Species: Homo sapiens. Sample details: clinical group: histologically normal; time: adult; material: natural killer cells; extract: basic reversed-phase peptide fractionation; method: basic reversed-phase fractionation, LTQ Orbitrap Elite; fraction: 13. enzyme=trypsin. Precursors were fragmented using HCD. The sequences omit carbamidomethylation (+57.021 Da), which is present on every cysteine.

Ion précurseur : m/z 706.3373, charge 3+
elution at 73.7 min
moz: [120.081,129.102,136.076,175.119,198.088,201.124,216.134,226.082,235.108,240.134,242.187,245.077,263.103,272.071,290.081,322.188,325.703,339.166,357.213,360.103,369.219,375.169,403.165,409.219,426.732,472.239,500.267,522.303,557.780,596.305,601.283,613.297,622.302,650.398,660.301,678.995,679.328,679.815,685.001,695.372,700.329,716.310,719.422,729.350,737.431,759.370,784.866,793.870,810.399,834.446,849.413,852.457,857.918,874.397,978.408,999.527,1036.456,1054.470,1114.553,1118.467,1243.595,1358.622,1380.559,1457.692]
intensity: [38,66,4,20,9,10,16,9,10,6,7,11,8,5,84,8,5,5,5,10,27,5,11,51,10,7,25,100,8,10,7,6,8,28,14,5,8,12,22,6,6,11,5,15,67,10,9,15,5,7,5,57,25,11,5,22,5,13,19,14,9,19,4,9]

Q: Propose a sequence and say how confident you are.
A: (+43.01)-N(+0.98)MIKEVDEDFDSKLSFR - 0.99

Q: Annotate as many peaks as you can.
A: immonium F at 120.081, y1 at 175.119, internal LS at 201.124, internal SK at 216.134, internal SF at 235.108, internal IK at 242.187, internal DE at 245.077, internal DF at 263.103, b2-H2O at 272.071, b2 at 290.081, y2 at 322.188, y5++ at 325.703, internal KEV at 357.213, internal DED at 360.103, y6++ at 369.219, a3 at 375.169, b3 at 403.165, y3 at 409.219, y7++ at 426.732, internal KEVD at 472.239, y8++ at 500.267, y4 at 522.303, y9++ at 557.780, y10-H2O++ at 613.297, y10++ at 622.302, y5 at 650.398, b5 at 660.301, y11++ at 679.815, precursor-H2O+++ at 700.329, y6-H2O at 719.422, y12++ at 729.350, y6 at 737.431, b6 at 759.370, y13-H2O++ at 784.866, y13++ at 793.870, y7-H2O at 834.446, y14-NH3++ at 849.413, y7 at 852.457, y14++ at 857.918, b7 at 874.397, y8 at 999.527, y9 at 1114.553, b9 at 1118.467, y10 at 1243.595, y11 at 1358.622, b11 at 1380.559, y12 at 1457.692

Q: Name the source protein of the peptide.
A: EF-hand domain-containing protein D2 (EFHD2, Q96C19), residues 135 to 151.